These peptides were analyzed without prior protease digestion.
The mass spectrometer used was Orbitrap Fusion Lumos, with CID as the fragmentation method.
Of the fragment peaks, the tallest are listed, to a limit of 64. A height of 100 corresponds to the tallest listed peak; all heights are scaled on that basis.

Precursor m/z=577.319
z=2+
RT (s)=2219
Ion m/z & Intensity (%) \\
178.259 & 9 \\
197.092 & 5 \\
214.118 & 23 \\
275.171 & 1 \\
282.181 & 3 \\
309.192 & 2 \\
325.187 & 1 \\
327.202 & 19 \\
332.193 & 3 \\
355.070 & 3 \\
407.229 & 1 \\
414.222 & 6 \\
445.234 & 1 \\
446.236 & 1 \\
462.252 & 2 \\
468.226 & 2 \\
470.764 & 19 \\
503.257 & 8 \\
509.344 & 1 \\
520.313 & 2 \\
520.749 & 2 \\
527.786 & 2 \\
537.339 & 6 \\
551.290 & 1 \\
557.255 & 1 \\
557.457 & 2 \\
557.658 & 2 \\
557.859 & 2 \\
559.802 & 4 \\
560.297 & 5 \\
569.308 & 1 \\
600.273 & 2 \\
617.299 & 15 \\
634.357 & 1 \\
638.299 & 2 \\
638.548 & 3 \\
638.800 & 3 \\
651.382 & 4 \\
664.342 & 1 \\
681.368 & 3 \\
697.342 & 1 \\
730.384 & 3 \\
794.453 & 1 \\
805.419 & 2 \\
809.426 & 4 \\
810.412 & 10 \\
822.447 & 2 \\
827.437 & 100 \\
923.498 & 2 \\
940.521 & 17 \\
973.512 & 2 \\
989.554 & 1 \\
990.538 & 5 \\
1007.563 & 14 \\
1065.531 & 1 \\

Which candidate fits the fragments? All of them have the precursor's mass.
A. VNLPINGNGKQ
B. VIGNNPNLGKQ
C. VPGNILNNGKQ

Select A (VNLPINGNGKQ). The number of matched b and y ions is 17 for A, 5 for B and 6 for C.

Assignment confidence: secure, 99%
Fragment assignments: b2-NH3 (197.092) | b2 (214.118) | y2 (275.171) | b3-H2O (309.192) | internal-NLP (325.187) | b3 (327.202) | y3 (332.193) | b4-NH3 (407.229) | y8 2+ (414.222) | y4 (446.236) | y9-NH3 2+ (462.252) | y9 2+ (470.764) | y5 (503.257) | a5 (509.344) | b5-NH3 (520.313) | y10 2+ (527.786) | b5 (537.339) | y6-NH3 (600.273) | y6 (617.299) | b6-NH3 (634.357) | b6 (651.382) | y7 (730.384) | a8 (794.453) | b8-NH3 (805.419) | y8-NH3 (810.412) | b8 (822.447) | y8 (827.437) | y9-NH3 (923.498) | y9 (940.521) | b10-H2O (989.554) | b10-NH3 (990.538) | b10 (1007.563)